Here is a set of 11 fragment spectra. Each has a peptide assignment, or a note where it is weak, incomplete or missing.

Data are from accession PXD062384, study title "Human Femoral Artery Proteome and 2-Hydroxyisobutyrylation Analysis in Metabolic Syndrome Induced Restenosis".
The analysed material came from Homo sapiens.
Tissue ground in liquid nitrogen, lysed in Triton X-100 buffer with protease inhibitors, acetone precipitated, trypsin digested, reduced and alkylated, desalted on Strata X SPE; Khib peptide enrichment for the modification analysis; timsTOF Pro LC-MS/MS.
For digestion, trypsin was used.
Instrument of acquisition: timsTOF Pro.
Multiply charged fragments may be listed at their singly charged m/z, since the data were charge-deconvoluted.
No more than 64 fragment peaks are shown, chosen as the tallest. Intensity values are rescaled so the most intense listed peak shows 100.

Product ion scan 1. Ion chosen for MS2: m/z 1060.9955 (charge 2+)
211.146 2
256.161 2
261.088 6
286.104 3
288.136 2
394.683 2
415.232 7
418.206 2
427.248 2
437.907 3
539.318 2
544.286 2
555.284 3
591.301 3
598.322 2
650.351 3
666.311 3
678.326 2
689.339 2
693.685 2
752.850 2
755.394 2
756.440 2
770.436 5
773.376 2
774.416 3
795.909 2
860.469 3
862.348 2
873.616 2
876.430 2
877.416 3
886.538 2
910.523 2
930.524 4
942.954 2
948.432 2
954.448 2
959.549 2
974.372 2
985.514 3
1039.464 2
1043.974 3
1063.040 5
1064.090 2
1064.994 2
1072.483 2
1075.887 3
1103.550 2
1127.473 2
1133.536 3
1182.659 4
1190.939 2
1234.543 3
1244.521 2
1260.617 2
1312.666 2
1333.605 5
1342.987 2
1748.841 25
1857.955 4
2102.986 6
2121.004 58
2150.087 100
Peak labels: none made
Candidate: unassigned

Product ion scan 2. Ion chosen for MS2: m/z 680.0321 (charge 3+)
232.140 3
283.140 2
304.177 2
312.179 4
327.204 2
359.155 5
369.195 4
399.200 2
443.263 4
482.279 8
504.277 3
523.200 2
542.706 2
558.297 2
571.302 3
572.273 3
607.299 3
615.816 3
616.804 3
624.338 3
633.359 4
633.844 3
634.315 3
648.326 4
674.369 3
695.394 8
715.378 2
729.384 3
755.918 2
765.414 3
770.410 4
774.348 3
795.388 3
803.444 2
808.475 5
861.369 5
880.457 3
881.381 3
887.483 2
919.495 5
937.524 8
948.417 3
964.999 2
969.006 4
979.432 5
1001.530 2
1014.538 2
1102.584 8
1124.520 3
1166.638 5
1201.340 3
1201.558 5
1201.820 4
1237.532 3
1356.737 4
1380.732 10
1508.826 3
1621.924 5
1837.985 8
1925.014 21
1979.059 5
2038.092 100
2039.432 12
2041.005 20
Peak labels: 232.140 (y2+ +GR), 369.195 (y3+ +H), 482.279 (y4+ +L), 695.394 (y6+ +NV), 808.475 (y7+ +I), 937.524 (y8+ +E), 633.359 (y11++ +AKE), 1380.732 (y12+ +N[+0.9840]), 1508.826 (y13+ +K), 1621.924 (y14+ +L), 1837.985 (y16+ +SE), 919.495 (y16++), 1925.014 (y17+ +S), 615.816 (b11++), 729.384 (b13++ +IN), 624.338 (y11-H2O++), 607.299 (b11-NH3++), 770.410 (b14-NH3++), 674.369 (parent-NH3+++), 2038.092 (parent+), 327.204 (internal-INV), 443.263 (internal-KN[+0.9840]AK)
Candidate: LSSELKN[+0.9840]AKEEINVLHGR
Conf.: strong, 85%
Not ruled out: none

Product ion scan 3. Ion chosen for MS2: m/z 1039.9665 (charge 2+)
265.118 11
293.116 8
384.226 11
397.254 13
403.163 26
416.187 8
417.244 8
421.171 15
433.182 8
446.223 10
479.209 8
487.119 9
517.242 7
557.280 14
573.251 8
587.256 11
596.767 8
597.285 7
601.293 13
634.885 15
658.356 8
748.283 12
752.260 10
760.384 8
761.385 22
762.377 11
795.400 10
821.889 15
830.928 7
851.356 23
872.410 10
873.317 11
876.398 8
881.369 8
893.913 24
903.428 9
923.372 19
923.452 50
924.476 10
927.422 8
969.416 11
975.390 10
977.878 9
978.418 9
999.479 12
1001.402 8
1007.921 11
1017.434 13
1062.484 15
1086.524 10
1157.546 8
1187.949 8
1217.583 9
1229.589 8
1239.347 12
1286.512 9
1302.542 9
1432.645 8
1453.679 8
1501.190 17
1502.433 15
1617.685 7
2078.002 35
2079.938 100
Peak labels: 417.244 (y3+ +LER), 760.384 (y6+ +LN[+0.9840]D), 923.452 (y7+ +Y), 1086.524 (y8+ +Y), 1157.546 (y9+ +A), 893.913 (y15++), 293.116 (b2+ +EY), 421.171 (b3+ +Q), 851.356 (b7+), 1432.645 (b12+), 403.163 (b3-H2O+), 975.390 (b9-H2O+), 1302.542 (b11-NH3+), 265.118 (a2+)
Candidate: EYQLN[+0.9840]DSAAYYLN[+0.9840]DLER
Conf.: strong, 90%
Not ruled out: none

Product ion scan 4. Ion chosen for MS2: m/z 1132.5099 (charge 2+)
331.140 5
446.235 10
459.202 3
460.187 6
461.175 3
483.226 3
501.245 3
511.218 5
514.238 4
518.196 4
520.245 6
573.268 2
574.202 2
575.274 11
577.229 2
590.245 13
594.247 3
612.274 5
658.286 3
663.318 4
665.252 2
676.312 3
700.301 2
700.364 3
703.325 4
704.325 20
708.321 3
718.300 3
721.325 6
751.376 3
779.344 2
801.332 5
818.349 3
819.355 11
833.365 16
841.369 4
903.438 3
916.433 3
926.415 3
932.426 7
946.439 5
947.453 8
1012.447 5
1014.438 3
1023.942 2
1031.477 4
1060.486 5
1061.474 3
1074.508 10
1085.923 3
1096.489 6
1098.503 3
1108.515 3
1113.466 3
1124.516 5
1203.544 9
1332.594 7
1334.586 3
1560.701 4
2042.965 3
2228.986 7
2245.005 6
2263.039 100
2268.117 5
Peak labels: 446.235 (y4+), 575.274 (y5+ +E), 704.325 (y6+ +E), 833.365 (y7+ +E), 946.439 (y8+ +L), 1074.508 (y9+ +Q), 1203.544 (y10+ +E), 1332.594 (y11+ +E), 1560.701 (y13+ +DL), 331.140 (b3+ +MAQ), 459.202 (b4+ +Q), 590.245 (b5+ +M), 703.325 (b6+ +L), 818.349 (b7+ +D), 1060.486 (b9+ +LE), 658.286 (y11-NH3++), 2042.965 (y17-H2O+), 801.332 (b7-NH3+), 501.245 (internal-QQML), 819.355 (b7+ 13C)
Candidate: MAQQMLDLEEQLEEEEAAR at M+1
Conf.: moderate, 80%
Not ruled out: none

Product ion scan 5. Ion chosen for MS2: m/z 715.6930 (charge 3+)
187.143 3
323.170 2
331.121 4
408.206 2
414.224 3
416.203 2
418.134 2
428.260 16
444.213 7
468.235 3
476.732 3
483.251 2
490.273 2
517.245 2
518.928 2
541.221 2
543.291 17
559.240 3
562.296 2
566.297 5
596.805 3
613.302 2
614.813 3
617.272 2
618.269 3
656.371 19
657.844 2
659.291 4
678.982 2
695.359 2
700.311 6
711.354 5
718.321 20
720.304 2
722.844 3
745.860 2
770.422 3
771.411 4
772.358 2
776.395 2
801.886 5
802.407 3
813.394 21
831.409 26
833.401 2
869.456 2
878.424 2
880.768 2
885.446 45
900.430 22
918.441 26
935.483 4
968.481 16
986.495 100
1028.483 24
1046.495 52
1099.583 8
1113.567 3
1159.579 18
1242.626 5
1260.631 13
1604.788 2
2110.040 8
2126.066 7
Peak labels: 428.260 (y4+), 543.291 (y5+ +D), 656.371 (y6+ +I), 770.422 (y7+ +N), 885.446 (y8+ +N[+0.9840]), 986.495 (y9+ +T), 1099.583 (y10+ +I), 657.844 (y12++ +SQ), 617.272 (b6+), 718.321 (b7+ +T), 831.409 (b8+ +L), 416.203 (b8++), 918.441 (b9+ +S), 1046.495 (b10+ +Q), 1159.579 (b11+ +I), 1260.631 (b12+ +T), 801.886 (b15++ +N[+0.9840]NI), 968.481 (y9-H2O+), 700.311 (b7-H2O+), 813.394 (b8-H2O+), 900.430 (b9-H2O+), 1028.483 (b10-H2O+), 1242.626 (b12-H2O+), 444.213 (internal-ITN[+0.9840]N)
Candidate: KAC[+57.0215]ADATLSQITN[+0.9840]NIDPVGR
Conf.: weak, 55%
Not ruled out: KAC[+57.0215]ADATLSQITNN[+0.9840]IDPVGR (weak, 45%)

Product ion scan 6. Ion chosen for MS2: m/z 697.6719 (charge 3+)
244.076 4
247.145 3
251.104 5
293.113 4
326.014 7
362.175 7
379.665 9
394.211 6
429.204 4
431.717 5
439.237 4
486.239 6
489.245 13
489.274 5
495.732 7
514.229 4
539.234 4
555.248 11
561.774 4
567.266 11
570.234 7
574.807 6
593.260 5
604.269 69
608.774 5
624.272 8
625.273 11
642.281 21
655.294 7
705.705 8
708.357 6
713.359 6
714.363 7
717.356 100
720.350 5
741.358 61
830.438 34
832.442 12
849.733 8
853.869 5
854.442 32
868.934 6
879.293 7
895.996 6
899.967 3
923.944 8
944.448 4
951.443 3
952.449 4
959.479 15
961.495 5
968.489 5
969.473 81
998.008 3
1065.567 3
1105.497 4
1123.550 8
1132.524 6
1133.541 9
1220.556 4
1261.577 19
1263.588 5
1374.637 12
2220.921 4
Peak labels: 489.245 (y4+), 604.269 (y5+ +D), 717.356 (y6+ +I), 830.438 (y7+ +L), 959.479 (y8+ +E), 561.774 (y9++ +Y), 555.248 (b5+), 642.281 (b6+ +S), 741.358 (b7+ +V), 854.442 (b8+ +I), 969.473 (b9+ +D), 1132.524 (b10+ +Y), 1261.577 (b11+ +E), 1374.637 (b12+ +L), 1105.497 (y9-NH3+), 1220.556 (y10-NH3+), 624.272 (b6-H2O+), 362.175 (b7-H2O++), 951.443 (b9-H2O+), 952.449 (b9-NH3+), 713.359 (a7+), 293.113 (internal-YE)
Candidate: [+26.0157]-RAEDGSVIDYELIDQDAR
Conf.: weak, 55%
Not ruled out: none

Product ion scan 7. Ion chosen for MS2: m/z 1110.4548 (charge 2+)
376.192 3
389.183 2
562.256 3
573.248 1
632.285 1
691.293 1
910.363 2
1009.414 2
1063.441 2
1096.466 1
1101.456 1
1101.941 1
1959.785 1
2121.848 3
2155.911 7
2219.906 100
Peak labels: 376.192 (y4+), 562.256 (y6+ +GE), 1096.466 (y10+), 1959.785 (y17+), 389.183 (b3+ +PYQ), 632.285 (b5+ +GW), 910.363 (b7+ +MM[+15.9949]), 1009.414 (b8+ +V), 1101.456 (parent-H2O++), 1101.941 (parent-NH3++), 2219.906 (parent+)
Candidate: PYQGWMM[+15.9949]VDC[+57.0215]TC[+57.0215]LGEGSGR
Conf.: weak, 50%
Not ruled out: PYQGWM[+15.9949]MVDC[+57.0215]TC[+57.0215]LGEGSGR (weak, 40%)

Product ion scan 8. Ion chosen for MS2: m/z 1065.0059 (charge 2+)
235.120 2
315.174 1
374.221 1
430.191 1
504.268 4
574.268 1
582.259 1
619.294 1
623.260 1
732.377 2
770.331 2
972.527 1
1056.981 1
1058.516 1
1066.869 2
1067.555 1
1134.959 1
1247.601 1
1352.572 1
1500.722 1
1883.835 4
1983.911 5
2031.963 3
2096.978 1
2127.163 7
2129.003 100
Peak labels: 504.268 (y4+), 619.294 (y5+ +D), 732.377 (y6+ +L), 2031.963 (y16+), 235.120 (b2+ +PH), 623.260 (b5+ +LC[+57.0215]D), 770.331 (b6+ +F), 1883.835 (b15+), 2129.003 (parent+)
Candidate: PHLC[+57.0215]DFLETHFLDEEVK
Conf.: strong, 90%
Not ruled out: none

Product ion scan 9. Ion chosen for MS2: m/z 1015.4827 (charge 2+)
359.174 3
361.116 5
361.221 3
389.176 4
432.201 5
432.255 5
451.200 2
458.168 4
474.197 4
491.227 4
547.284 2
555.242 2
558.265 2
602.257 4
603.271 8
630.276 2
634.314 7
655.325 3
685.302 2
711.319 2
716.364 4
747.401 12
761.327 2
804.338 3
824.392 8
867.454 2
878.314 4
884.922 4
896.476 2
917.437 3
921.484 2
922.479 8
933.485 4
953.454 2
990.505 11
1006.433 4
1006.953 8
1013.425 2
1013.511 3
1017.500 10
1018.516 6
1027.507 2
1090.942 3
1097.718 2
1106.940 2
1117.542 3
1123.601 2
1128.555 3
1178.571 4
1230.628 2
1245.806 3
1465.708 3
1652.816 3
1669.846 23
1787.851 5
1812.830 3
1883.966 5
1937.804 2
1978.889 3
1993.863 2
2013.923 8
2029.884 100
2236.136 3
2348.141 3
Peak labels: 603.271 (y6+), 716.364 (y7+ +L), 1230.628 (y12+), 1669.846 (y16+), 361.116 (b3+ +NMD), 458.168 (b4+ +P), 685.302 (b6+ +LN), 1013.425 (b9+ +DNV), 1652.816 (y16-NH3+), 1006.953 (parent-NH3++)
Candidate: NMDPLNDNVTSLLNASSD[-18.0106]K
Conf.: very weak, 15%
Not ruled out: NMDPLNDNVTSLLNAS[-18.0106]SDK (very weak, 10%); NMDPLNDNVTSLLNASS[-18.0106]DK (very weak, 10%)

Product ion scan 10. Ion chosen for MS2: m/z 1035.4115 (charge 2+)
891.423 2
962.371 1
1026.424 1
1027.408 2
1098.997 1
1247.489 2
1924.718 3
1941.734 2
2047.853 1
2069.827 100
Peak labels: 1247.489 (y10+), 962.371 (b16++), 1026.424 (parent-H2O++), 2069.827 (parent+)
Candidate: GFNC[+57.0215]ESKPEAEETC[+57.0215]FDK, carrying a sodium ion in place of a proton (+21.982 Da) at an undetermined site
Conf.: weak, 40%
Not ruled out: none

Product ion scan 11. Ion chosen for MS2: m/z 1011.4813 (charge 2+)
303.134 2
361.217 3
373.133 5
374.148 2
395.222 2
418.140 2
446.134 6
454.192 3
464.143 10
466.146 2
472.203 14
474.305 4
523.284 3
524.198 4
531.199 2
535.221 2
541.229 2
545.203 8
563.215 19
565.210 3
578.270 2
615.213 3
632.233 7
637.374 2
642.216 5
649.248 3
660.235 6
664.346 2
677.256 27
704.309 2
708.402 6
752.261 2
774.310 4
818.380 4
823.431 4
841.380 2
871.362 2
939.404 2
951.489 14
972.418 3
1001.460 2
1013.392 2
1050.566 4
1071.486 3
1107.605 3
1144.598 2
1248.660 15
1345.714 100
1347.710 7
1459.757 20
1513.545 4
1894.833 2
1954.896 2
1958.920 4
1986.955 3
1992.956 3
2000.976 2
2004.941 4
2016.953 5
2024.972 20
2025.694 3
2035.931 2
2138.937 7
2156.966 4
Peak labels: 361.217 (y3+ +VSR), 474.305 (y4+ +I), 637.374 (y5+ +Y), 708.402 (y6+ +A), 823.431 (y7+ +N[+0.9840]), 951.489 (y8+ +Q), 1050.566 (y9+ +V), 1248.660 (y11+ +PT), 1345.714 (y12+ +P), 1459.757 (y13+ +N), 464.143 (b4+), 563.215 (b5+ +V), 677.256 (b6+ +N), 774.310 (b7+ +P), 871.362 (b8+ +P), 972.418 (b9+ +T), 1071.486 (b10+ +V), 664.346 (y12-H2O++), 446.134 (b4-H2O+), 545.203 (b5-H2O+), 660.235 (b6-NH3+), 535.221 (a5+), 374.148 (internal-C[+57.0215]VN), 523.284 (internal-PPTVQ)
Candidate: DTSC[+57.0215]VNPPTVQN[+0.9840]AYIVSR
Conf.: very strong, 98%
Not ruled out: none